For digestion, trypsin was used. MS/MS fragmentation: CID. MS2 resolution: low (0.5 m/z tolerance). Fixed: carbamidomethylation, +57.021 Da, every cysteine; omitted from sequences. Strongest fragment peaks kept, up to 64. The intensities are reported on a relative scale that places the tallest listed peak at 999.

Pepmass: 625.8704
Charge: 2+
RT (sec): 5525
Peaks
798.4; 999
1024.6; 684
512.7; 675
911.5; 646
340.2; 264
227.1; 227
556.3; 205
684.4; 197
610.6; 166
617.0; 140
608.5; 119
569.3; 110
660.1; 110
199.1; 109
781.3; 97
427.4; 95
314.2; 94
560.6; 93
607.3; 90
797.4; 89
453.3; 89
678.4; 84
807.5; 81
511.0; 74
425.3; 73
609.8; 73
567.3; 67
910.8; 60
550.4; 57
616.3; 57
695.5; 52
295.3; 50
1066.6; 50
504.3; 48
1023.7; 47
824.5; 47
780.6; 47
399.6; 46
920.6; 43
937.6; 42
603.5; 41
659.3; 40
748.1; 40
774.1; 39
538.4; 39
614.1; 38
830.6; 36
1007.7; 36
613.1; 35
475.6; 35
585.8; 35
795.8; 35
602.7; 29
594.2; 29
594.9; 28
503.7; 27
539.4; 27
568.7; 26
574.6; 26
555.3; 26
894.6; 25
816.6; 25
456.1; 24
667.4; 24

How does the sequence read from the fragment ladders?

Precursor m/z = 625.8704, charge = 2+, neutral mass = 1249.726 Da.

y ions, from the C-terminus, starting at water plus a proton (19.018):
y ion 314.2: +295.2 = a gap that this step does not resolve
y ion 427.4: +113.2 = L/I
y ion 556.3: +128.9 = E
y ion 684.4: +128.1 = K/Q
y ion 798.4: +114.0 = N
y ion 911.5: +113.1 = L/I
y ion 1024.6: +113.1 = L/I
Difference between MH+ and the last y ion: 226.1 = maybe E + P, or L/I + L/I; order not shown

b series, read from the N-terminus, starting from a proton (1.007):
b2 227.1: +226.1 = maybe E + P, or L/I + L/I; order not shown
b3 340.2: +113.1 = L/I
b4 453.3: +113.1 = L/I
b5 567.3: +114.0 = N
b6 695.5: +128.2 = K/Q
b7 824.5: +129.0 = E
b8 937.6: +113.1 = L/I
b9 1066.6: +129.0 = E
From the last b ion to the whole peptide (MH+, less water): 166.1 = a gap that this step does not resolve

Sequence with mass gaps: [226.1 Da]LLN(K/Q)ELE[166.1 Da]. Leu and Ile weigh the same, so both are written L.

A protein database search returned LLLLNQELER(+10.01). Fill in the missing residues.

226.1 Da is LL, whose residues add up to 226.168.
166.1 Da is R(+10.01), whose residues add up to 166.109.
Whole peptide: calculated 1249.727 Da, measured 1249.726.

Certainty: 99%
Peak annotations: 314.2 y_2, 427.4 y_3, 556.3 y_4, 684.4 y_5, 798.4 y_6, 911.5 y_7, 1024.6 y_8, 512.7 y_8++, 569.3 y_9++, 227.1 b_2, 340.2 b_3, 453.3 b_4, 567.3 b_5, 695.5 b_6, 824.5 b_7, 937.6 b_8, 1066.6 b_9, 894.6 y_7-NH3, 550.4 b_5-NH3, 678.4 b_6-NH3, 807.5 b_7-NH3, 920.6 b_8-NH3, 199.1 a_2, 425.3 a_4, 617.0 precursor-H2O++